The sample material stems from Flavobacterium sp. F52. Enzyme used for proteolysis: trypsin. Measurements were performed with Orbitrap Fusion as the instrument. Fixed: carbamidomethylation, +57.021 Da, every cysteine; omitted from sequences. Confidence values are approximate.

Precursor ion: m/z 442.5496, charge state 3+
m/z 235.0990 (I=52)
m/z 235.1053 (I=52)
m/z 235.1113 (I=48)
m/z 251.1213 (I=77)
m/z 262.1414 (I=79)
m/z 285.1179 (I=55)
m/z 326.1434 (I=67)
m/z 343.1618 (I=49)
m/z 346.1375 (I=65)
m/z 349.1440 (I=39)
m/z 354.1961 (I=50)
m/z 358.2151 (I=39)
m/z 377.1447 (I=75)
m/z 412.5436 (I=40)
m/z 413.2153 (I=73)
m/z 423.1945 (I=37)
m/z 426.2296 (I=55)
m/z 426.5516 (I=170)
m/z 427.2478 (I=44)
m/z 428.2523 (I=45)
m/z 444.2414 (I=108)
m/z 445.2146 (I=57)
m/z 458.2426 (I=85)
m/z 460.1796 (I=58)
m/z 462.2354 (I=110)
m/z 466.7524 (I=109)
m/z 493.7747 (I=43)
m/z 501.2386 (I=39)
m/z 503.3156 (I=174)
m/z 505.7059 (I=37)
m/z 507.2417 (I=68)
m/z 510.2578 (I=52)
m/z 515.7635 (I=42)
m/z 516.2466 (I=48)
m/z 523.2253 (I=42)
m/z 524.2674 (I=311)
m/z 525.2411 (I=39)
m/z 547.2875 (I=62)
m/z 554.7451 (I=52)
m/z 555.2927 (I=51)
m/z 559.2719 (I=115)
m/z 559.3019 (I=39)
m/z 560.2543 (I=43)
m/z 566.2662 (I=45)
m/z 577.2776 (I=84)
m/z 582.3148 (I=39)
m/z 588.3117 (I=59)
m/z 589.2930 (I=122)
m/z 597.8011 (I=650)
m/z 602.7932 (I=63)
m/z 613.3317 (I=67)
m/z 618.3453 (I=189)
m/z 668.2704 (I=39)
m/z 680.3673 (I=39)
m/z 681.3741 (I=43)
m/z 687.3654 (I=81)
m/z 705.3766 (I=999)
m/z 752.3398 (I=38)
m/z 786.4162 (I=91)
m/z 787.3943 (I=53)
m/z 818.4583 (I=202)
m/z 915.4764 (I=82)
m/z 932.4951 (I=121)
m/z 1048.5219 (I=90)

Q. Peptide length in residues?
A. It has 11 residues.

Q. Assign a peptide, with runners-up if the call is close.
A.
#1 MFDNLSDKLDK: 0.99

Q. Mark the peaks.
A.
a2: 251.1213
y2: 262.1414
int. DNL: 343.1618
int. FDN: 377.1447
int. LSDK: 444.2414
y8-NH3^2: 458.2426
y8^2: 466.7524
y4: 503.3156
y9-NH3^2: 515.7635
y9^2: 524.2674
y10-NH3^2: 589.2930
y10^2: 597.8011
y5: 618.3453
y6-H2O: 687.3654
y6: 705.3766
y7: 818.4583
y8-NH3: 915.4764
y8: 932.4951

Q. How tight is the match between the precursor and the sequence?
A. Using the theoretical m/z of 442.5517, one obtains an error of -4.8 ppm.

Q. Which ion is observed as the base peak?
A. You are looking at y6 at m/z 705.3766, which corresponds to the last 6 residues (SDKLDK), charge 1+.

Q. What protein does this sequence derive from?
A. Signal recognition particle protein (ffh, A0A444VSZ6, Flavobacterium anhuiense), residues 1 to 11.

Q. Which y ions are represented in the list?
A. y2, y4, y5, y6, y7, y8, y9 and y10.